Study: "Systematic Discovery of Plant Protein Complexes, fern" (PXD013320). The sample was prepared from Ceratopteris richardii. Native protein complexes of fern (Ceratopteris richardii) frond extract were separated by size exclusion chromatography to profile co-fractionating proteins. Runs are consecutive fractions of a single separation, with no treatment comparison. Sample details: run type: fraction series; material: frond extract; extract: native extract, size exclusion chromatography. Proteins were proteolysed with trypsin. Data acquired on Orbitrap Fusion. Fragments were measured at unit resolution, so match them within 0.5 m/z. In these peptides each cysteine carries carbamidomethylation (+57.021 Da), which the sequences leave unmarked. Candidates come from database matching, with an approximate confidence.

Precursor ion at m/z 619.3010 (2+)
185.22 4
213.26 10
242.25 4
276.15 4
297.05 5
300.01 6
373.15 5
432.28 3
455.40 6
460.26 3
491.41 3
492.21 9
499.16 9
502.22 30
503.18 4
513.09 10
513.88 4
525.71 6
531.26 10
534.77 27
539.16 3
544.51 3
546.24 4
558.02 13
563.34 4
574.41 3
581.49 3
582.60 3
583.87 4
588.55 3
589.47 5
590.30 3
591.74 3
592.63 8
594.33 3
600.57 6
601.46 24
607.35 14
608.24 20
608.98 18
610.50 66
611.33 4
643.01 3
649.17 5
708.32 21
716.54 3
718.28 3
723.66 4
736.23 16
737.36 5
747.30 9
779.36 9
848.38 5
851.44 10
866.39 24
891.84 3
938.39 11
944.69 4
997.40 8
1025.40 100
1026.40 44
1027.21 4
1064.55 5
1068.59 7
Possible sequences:
  LVSSDSFPEEK | 0.99
PTMs: none; Error: +0.0 ppm; Cleavages seen: 5 of 10; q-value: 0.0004; From protein: lactoylglutathione lyase (KP509_31G063600, A0A8T2QYQ6); Precursor neutral mass: 1236.587 Da
Peak identities: 185.22 = a2+ | 213.26 = b2+ | 276.15 = y2+ | 502.22 = y4+ or b5+ | 513.09 = y9++ | 610.50 = p-H2O++ | 649.17 = y5+ | 708.32 = a7+ | 736.23 = y6+ or b7+ | 851.44 = y7+ | 938.39 = y8+ | 1025.40 = y9+ | 1026.40 = y9+ isotope